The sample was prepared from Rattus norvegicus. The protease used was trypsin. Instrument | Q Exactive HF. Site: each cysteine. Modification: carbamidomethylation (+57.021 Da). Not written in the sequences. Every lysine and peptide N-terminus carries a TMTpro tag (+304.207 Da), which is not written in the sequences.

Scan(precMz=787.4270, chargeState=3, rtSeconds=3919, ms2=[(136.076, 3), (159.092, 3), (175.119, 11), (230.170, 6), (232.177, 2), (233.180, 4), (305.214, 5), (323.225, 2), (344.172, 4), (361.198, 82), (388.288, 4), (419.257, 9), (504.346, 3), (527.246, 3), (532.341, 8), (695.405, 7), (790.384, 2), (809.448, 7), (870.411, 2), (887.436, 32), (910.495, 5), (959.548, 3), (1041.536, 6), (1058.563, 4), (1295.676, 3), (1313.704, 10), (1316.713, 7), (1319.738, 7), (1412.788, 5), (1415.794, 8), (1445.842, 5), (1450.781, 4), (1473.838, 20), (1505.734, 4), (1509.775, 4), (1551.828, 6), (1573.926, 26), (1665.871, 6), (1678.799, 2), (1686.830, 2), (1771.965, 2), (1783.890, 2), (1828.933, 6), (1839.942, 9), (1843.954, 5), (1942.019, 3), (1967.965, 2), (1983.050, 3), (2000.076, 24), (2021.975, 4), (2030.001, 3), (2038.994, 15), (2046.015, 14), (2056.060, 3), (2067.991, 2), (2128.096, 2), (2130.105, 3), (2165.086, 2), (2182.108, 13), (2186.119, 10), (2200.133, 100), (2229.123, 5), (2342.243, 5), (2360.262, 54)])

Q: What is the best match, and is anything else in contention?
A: NLYNTMKPSNLDWR
Probability: 99%

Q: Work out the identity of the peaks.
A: 361.198 y2, 2360.262 prec, 887.436 y7, 2000.076 b12, 1473.838 b7, 175.119 y1, 419.257 b1, 532.341 b2, 1319.738 y8, 809.448 b4, 695.405 b3, 1828.933 y12, 1041.536 b6, 1665.871 y11, 1551.828 y10, 305.214 cleaved tag, 910.495 b5, 1445.842 a7, 1450.781 y9, 344.172 y2-NH3, 1983.050 b12-NH3, 527.246 int. PSNLD, 159.092 Imm-W, 504.346 a2, 136.076 Imm-Y, 1942.019 y13, 870.411 y7-NH3, 1771.965 b10, 790.384 y6

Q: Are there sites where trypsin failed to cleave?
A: Missed cleavages: none.

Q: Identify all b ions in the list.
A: b1, b2, b3, b4, b5, b6, b7, b10 and b12.

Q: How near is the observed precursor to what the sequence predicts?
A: Taking 787.4274 as the calculated m/z, the error equals -0.5 ppm.

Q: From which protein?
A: Shisa family member 7 (Shisa7, A0A8I6ANL3), residues 268 to 281.